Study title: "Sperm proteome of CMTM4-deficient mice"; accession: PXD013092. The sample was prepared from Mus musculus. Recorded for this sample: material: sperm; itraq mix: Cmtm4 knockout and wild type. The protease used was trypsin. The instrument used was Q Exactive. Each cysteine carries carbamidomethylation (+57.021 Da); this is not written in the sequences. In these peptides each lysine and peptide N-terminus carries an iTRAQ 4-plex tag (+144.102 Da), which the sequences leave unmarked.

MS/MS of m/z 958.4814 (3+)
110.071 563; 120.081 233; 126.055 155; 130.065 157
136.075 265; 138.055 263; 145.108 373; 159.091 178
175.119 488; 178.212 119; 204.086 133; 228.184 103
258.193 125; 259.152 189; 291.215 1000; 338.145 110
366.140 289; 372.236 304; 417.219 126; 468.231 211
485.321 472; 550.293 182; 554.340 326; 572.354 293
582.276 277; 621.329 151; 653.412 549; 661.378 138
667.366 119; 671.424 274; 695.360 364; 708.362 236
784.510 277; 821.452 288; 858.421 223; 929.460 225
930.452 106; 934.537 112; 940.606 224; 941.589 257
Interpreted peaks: {"291.215": "y1 +K", "550.293": "y4 +SGD", "621.329": "y5 +A", "708.362": "y6 +S", "821.452": "y7 +L", "934.537": "y8 +L", "468.231": "b3 +AHD", "582.276": "b5 +GG", "695.360": "b6 +I", "858.421": "b7 +Y", "929.460": "b8 +A", "667.366": "a6", "110.071": "immonium H", "136.075": "immonium Y", "159.091": "immonium W", "145.108": "cleaved tag"}
Call: AHDGGIYAISWSPDSTHLLSASGDK
Est. probability: 0.90
Mods: only the fixed ones
Precursor mass error: -0.4 ppm
Backbone bonds with an ion: 11 of 24
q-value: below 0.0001
Protein match: WD repeat-containing protein 1 (Wdr1, O88342)
Location: 232-256
Protein's organism: Mus musculus
Residues whose order the peaks leave open: A1-D3, I9-H17, S22-D24